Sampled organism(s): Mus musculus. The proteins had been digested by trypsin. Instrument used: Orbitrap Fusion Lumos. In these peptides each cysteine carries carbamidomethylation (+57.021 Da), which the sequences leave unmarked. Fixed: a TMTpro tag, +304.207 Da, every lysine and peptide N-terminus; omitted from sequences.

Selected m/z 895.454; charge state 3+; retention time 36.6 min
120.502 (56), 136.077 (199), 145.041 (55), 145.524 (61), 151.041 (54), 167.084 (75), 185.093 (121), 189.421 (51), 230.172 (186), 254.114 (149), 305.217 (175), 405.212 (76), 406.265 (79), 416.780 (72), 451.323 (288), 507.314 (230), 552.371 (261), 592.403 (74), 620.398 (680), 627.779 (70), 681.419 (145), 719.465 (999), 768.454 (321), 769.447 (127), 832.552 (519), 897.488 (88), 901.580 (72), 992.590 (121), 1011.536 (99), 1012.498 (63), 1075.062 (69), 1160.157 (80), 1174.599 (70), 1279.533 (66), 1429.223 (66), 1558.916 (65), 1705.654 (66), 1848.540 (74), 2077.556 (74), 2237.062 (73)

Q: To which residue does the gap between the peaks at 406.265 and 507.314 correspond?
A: Observed 101.049, residue mass 101.048, matched to threonine (T).

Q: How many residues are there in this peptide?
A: It has 18 residues.

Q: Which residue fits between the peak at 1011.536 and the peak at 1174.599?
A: Measured gap 163.063 versus residue mass 163.063: a match to tyrosine (Y).

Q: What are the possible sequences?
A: TTIVICCSPSSYNESETK (0.99)

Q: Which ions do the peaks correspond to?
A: [(136.077, "immonium Y"), (167.084, "internal SP-H2O"), (185.093, "internal SP"), (305.217, "intact tag"), (406.265, "b1"), (451.323, "y1"), (507.314, "b2"), (552.371, "y2"), (592.403, "a3"), (620.398, "b3"), (681.419, "y3"), (719.465, "b4"), (768.454, "y4"), (832.552, "b5"), (897.488, "y5"), (992.590, "b6"), (1011.536, "y6"), (1174.599, "y7")]

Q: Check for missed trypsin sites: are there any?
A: Zero.

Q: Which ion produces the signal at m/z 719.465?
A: The peak at m/z 719.465 is assigned to b4, which represents the first 4 residues (TTIV), charge 1+.

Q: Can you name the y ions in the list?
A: y1, y2, y3, y4, y5, y6 and y7.